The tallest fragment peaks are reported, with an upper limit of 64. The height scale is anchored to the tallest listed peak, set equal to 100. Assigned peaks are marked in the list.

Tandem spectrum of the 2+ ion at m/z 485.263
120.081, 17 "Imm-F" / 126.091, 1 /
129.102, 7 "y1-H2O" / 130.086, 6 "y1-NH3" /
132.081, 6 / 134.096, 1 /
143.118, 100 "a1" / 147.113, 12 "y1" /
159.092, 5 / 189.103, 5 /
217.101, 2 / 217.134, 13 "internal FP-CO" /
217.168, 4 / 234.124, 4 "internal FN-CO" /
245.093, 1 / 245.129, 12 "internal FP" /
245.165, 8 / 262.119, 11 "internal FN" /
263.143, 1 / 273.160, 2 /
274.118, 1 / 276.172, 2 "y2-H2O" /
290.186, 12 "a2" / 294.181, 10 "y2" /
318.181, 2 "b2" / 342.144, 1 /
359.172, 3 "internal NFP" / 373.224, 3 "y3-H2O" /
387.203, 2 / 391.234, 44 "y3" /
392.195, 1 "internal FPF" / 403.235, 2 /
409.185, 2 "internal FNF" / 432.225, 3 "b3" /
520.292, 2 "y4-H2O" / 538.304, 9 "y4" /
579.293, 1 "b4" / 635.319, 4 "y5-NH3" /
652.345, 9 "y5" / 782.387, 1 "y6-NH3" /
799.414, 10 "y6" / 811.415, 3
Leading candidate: (+57.02)-LFNFPFK
Certainty: probable, 90%
PTMs: carbamidomethylation on the N-terminus
Theoretical neutral mass: 968.5120 Da
Explained intensity: 87%
Bonds covered: 6 of 6
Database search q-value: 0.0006
Stretches of unproven order: none

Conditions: The material is from Methylomonas sp. Sample conditions: strain: DH-1; material: cells; medium: nitrate mineral salts medium with 20% methane. The protease used was trypsin. Which instrument and fragmentation? Q Exactive Plus and HCD.